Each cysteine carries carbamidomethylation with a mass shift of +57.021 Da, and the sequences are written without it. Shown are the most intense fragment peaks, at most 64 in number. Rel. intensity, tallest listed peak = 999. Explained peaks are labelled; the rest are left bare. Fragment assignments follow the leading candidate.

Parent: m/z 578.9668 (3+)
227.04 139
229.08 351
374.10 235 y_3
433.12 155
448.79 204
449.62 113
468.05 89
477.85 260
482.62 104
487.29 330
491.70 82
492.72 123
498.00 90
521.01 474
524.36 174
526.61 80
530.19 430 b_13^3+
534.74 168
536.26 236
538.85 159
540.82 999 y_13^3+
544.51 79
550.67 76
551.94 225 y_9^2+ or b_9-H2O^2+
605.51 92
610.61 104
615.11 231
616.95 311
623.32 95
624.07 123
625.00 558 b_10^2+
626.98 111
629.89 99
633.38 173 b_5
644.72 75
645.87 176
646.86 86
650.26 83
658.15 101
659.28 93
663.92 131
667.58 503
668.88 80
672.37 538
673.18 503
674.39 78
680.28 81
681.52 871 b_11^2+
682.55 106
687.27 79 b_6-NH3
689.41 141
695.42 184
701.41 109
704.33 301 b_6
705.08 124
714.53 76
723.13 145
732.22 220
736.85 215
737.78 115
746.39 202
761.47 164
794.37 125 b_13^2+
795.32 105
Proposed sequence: DRMTEALRFKLPEE (prob. 99%)
PTMs: none; Chemical formula: C75H123N21O24S; Monoisotopic mass: 1733.8771 Da; Matched intensity: 31%; Backbone bonds with an ion: 6 of 13; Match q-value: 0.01; Precursor neutral mass: 1733.879 Da

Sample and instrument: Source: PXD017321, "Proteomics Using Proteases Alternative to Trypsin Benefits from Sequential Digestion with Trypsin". Species sampled: Schizosaccharomyces pombe OY26. Recorded for this sample: strain: oy26; material: whole cell lysate; extract: in-gel digest with AspN. Enzyme used for proteolysis: Asp-N. Recorded with CID fragmentation (instrument: LTQ Orbitrap Elite). Fragments were measured at unit resolution, so match them within 0.5 m/z.